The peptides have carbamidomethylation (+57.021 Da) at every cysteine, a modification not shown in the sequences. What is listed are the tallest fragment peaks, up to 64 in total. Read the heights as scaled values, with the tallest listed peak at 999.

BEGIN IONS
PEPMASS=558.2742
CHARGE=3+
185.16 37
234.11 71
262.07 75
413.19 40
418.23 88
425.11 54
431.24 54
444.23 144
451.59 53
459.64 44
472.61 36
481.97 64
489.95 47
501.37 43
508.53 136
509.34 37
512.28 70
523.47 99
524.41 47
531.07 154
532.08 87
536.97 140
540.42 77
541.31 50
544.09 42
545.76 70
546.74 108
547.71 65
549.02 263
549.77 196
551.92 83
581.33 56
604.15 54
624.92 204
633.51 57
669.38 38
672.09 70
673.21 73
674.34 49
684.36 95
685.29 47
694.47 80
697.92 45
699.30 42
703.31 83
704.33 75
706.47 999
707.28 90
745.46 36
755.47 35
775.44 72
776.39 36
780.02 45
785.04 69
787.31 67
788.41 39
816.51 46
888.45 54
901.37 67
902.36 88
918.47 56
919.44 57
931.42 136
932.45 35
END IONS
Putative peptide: NFYSTTHGAYLSGVR (confidence 0.99)
PTMs: none | Share of listed intensity explained: 33% | Bond coverage: 6 of 14 | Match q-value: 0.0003 | Protein match: Amine oxidase domain-containing protein (KP509_39G014400, A0A8T2PY94) | Position in protein: 585-599
Matched peaks: 418.23 y4, 694.47 y6, 581.33 y11^2+, 624.92 y12^2+, 706.47 y13^2+, 780.02 y14^2+, 262.07 b2, 425.11 b3, 512.28 b4, 234.11 a2, 531.07 y10^2+ or y5

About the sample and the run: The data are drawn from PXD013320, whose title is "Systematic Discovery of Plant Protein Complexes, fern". The analysed material came from Ceratopteris richardii. Sample conditions: run type: fraction series; material: frond extract; extract: native extract, size exclusion chromatography. Protein digestion was performed with trypsin. Instrument for these spectra: Orbitrap Fusion. Expect fragment mass errors of up to 0.5 m/z.